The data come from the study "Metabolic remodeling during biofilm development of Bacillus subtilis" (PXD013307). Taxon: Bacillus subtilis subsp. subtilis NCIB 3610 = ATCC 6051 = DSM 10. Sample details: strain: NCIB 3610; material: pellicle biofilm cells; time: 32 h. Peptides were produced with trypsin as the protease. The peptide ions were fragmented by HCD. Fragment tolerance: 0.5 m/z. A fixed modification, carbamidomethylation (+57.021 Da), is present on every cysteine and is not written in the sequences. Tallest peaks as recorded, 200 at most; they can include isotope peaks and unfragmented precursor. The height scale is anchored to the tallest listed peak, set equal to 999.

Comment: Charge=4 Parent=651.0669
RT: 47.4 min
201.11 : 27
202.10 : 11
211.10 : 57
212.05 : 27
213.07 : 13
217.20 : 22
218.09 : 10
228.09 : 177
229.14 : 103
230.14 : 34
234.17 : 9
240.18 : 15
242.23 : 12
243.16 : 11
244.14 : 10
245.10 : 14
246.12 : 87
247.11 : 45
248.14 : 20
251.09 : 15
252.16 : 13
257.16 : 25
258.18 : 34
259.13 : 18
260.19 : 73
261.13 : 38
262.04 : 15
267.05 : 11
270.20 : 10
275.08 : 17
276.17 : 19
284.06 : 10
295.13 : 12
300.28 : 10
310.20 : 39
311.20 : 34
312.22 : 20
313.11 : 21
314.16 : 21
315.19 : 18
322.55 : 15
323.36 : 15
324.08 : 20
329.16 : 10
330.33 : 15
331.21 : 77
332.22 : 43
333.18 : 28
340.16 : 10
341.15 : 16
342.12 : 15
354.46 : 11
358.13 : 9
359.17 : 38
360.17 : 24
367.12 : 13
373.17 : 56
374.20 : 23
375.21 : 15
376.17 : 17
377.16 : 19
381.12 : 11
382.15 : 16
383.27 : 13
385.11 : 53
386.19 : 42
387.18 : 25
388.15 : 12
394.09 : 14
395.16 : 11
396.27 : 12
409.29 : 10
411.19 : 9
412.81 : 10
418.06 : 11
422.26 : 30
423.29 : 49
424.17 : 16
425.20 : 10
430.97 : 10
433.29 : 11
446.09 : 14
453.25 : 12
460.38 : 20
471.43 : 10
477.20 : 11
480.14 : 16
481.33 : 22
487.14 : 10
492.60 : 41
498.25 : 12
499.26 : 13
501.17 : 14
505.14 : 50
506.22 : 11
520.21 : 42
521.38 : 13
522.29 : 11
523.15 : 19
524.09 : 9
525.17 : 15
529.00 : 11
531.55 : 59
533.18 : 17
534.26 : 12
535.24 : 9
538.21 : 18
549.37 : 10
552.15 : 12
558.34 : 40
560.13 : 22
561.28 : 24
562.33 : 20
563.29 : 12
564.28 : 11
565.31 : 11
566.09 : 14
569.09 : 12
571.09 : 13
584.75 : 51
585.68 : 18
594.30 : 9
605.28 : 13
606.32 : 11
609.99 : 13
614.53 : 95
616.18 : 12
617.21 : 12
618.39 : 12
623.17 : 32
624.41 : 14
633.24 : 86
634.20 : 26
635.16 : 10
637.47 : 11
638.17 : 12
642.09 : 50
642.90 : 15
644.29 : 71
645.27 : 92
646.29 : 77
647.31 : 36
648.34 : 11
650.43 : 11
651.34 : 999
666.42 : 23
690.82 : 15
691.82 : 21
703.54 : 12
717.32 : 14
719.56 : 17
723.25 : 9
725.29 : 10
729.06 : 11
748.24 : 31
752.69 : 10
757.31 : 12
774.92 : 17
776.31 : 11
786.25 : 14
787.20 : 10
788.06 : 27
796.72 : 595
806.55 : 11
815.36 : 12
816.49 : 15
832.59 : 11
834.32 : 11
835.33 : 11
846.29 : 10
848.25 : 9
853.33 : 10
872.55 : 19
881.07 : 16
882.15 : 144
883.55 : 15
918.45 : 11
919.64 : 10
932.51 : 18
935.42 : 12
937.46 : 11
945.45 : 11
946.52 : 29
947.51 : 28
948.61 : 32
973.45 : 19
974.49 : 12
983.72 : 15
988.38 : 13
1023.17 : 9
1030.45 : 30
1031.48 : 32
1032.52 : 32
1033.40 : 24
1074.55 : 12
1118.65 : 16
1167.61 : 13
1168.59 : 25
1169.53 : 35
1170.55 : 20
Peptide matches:
- MINTPWYEEPIPFHEAAEIGTR | 0.90
Formula: C119H173N29O35S
Monoisotopic mass: 2600.2370 Da
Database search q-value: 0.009
Protein: Stage IV sporulation protein A (spoIVA, P35149)
Location: 117-138
Organism: Bacillus subtilis
Order not shown by the fragments: M1-I2, N3-I11, P12-E15, A16-G20, T21-R22
Peak assignments: 276.17 (y2), 717.32 (y7), 614.53 (y11++), 245.10 (b2), 331.21 (a3)